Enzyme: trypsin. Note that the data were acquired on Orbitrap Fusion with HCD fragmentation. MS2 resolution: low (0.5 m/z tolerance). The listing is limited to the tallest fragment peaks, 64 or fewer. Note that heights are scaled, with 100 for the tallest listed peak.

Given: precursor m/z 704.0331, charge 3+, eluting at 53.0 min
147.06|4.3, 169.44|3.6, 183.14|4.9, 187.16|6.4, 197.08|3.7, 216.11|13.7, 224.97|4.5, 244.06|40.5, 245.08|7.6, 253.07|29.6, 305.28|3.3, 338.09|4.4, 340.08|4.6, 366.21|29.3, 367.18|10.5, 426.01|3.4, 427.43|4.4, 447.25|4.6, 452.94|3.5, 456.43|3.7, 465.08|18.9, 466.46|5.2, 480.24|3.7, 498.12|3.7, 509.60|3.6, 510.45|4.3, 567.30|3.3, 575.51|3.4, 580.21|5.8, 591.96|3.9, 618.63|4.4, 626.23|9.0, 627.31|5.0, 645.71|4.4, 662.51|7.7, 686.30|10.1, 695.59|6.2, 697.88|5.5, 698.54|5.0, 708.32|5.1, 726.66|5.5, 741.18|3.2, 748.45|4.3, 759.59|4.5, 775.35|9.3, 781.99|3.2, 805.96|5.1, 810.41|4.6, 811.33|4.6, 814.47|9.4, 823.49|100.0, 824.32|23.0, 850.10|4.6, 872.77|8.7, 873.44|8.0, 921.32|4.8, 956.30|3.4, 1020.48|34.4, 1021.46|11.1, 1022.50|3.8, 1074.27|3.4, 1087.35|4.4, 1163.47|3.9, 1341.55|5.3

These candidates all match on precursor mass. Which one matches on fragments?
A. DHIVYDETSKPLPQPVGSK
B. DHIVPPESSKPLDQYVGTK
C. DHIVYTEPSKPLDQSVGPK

DHIVPPESSKPLDQYVGTK, option B. b and y ions matched in the spectrum: 9 for A, 17 for B and 10 for C.

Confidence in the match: near certain, 99%
Labelled peaks: y15++ 823.49, y9+ 1020.48, b2+ 253.07, b3+ 366.21, b4+ 465.08, y9+ iso1 1021.46, b3+ iso1 367.18, y15-H2O++ 814.47, y14++ 775.35, y16++ 872.77, b13++ 708.32, y7+ 810.41, b4-H2O+ 447.25, a3+ 338.09, y1+ 147.06, y5+ 567.30, y3+ 305.28